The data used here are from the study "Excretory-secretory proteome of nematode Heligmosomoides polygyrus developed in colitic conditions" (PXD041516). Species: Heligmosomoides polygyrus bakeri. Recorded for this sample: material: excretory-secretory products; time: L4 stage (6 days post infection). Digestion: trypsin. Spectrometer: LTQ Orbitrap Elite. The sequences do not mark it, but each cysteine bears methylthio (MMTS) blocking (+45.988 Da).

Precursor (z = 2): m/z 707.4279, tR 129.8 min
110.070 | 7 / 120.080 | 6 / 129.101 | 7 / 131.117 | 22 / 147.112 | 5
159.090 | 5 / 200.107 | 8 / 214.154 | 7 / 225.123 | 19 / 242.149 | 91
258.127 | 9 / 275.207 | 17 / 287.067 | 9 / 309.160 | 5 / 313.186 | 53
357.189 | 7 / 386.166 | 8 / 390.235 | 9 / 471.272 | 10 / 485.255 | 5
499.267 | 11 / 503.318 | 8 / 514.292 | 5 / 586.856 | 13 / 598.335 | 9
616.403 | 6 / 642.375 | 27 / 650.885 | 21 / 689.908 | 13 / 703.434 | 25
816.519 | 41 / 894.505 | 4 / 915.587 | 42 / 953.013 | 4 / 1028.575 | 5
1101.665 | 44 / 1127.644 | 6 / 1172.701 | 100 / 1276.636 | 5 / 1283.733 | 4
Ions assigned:
129.101,y1-H2O
147.112,y1
159.090,immonium W
214.154,a2
225.123,b2-NH3
242.149,b2
275.207,y2
313.186,b3
357.189,internal AWV
390.235,y3
471.272,a4
499.267,b4
503.318,y4
586.856,y10++
598.335,b5
616.403,y5
642.375,y11-NH3++
650.885,y11++
703.434,y6
816.519,y7
894.505,b8-NH3
915.587,y8
1101.665,y9
1172.701,y10
1283.733,y11-NH3
Proposed peptides: {"IQAWVLSLLDKK": "99%"}
Monoisotopic mass: 1412.8391 Da
Error: +1.5 ppm
Intensity explained: 83%
Bond coverage: 11 of 11
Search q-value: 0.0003
From protein: Large ribosomal subunit protein uL10 (HPBE_LOCUS182, A0A183F257)
Residues: 450-461
Observed mass: 1412.841 Da